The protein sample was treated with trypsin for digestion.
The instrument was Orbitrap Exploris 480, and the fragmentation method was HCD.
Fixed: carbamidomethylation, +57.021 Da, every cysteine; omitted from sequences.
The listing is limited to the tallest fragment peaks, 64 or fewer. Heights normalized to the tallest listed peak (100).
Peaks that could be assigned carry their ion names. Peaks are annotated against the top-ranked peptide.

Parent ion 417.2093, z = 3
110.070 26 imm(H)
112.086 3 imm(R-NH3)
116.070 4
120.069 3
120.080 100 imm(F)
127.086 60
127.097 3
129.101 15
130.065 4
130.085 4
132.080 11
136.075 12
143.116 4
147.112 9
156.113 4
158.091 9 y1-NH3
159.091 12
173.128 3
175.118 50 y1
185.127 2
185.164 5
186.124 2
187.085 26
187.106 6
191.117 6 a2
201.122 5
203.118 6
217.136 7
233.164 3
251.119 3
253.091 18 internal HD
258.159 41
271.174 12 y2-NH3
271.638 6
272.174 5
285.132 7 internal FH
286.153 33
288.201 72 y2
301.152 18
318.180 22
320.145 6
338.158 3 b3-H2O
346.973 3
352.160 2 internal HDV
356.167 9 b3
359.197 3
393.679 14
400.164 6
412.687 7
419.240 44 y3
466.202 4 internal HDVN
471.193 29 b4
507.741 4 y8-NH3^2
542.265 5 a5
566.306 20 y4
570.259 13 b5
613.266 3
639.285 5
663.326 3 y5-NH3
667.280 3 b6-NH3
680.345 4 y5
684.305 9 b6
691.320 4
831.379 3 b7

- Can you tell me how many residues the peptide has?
  10 amino acid residues.

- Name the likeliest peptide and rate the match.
  #1 AFHDVNFMLR (very strong)